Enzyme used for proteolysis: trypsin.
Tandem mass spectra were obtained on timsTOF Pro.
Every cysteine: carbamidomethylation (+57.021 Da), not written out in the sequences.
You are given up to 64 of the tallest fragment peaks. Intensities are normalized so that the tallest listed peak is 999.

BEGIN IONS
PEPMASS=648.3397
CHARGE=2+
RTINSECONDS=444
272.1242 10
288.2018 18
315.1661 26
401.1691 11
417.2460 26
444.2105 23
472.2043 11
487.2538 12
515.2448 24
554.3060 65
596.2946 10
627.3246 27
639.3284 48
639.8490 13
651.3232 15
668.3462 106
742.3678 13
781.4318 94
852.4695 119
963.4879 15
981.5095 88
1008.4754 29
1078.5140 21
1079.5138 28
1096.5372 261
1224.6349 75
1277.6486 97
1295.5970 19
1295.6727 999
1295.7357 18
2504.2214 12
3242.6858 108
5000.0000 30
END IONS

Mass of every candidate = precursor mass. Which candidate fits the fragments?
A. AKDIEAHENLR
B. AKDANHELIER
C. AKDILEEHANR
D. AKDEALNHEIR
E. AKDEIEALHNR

Answer: D

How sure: 99%
Ion assignments:
y2: 288.2018
b3: 315.1661
y3: 417.2460
b4: 444.2105
a5: 487.2538
b5: 515.2448
y4: 554.3060
parent-H2O^2+: 639.3284
y5-NH3: 651.3232
y5: 668.3462
b7: 742.3678
y6: 781.4318
y7: 852.4695
y8: 981.5095
b9: 1008.4754
y9-NH3: 1079.5138
y9: 1096.5372
y10: 1224.6349
parent: 1295.6727